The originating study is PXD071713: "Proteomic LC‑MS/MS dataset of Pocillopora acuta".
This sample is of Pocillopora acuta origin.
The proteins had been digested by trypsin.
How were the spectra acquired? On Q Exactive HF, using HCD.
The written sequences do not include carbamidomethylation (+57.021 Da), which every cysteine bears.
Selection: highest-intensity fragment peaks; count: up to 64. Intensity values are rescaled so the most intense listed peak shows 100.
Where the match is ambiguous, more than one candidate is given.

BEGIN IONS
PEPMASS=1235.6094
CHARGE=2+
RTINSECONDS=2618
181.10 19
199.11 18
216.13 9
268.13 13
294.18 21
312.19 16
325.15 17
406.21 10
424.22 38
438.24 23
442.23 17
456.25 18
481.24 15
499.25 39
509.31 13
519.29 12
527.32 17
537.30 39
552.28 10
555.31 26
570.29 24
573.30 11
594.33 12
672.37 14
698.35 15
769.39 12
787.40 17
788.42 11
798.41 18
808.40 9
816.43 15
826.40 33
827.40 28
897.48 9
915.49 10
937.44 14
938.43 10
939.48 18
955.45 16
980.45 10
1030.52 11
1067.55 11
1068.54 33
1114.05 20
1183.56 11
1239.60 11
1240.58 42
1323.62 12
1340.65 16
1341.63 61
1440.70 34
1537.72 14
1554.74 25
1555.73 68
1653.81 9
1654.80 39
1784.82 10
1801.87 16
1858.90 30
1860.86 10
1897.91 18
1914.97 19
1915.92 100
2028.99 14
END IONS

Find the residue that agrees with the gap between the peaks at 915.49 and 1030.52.
Gap 115.03: aspartate (D), residue mass 115.03.

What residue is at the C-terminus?
Leucine or isoleucine, L/I.

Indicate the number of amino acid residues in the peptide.
A total of 25 residues.

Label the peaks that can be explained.
y4 = 499.25; y5 +A = 570.29; y6 +Q = 698.35; y7 +A = 769.39; y8 +G = 826.40; y9 +Q[Deamidated] = 955.45; y10 +L = 1068.54; y11 +D = 1183.56; y12 +G = 1240.58; y13 +T = 1341.63; y14 +V = 1440.70; y15 +D = 1555.73; y16 +V = 1654.80; y17 +F = 1801.87; y18 +G = 1858.90; y19 +G = 1915.92; y20 +I = 2028.99; y22++ +PT = 1114.05; b5 = 442.23; b6 +I = 555.31; b9 +GGF = 816.43; b10 +V = 915.49; b11 +D = 1030.52; y4-H2O = 481.24; y5-H2O = 552.28; y8-H2O = 808.40; y9-H2O = 937.44; y9-NH3 = 938.43; y13-H2O = 1323.62; y15-H2O = 1537.72; y19-H2O = 1897.91; b5-H2O = 424.22; b6-H2O = 537.30; b7-H2O = 594.33; b9-H2O = 798.41; b10-H2O = 897.48; a3 = 216.13; a6 = 527.32; internal PT-H2O = 181.10; internal PT = 199.11; internal PTI-H2O = 294.18; internal PTI = 312.19; internal PTIGGF = 573.30

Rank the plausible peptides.
1) VGSPTIGGFVDVTGDLQ[Deamidated]GAQAHTEL: 98%